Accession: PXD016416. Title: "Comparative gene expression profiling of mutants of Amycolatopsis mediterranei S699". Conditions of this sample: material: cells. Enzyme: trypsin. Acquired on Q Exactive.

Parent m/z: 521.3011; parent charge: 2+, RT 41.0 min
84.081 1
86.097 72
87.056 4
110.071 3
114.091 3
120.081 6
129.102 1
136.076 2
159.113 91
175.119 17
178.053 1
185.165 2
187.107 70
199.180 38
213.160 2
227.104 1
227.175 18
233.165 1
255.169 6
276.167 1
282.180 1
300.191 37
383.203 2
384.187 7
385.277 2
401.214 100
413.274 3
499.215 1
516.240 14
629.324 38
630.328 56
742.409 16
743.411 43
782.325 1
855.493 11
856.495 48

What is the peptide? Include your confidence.
#1 SVLILDPER - secure, 99%

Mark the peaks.
175.12 is y1+, 401.21 is y3+, 516.24 is y4+, 629.32 is y5+, 742.41 is y6+, 855.49 is y7+, 187.11 is b2+, 300.19 is b3+, 413.27 is b4+, 383.20 is y3-H2O+, 384.19 is y3-NH3+, 499.22 is y4-NH3+, 282.18 is b3-H2O+, 159.11 is a2+, 385.28 is a4+, 185.17 is int. VL-CO, 199.18 is int. LI-CO, 213.16 is int. VL, 227.10 is int. PE, 227.18 is int. LI, 86.10 is Imm-L/I

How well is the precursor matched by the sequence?
By calculation the m/z is 521.3006, which means an error of +1.0 ppm.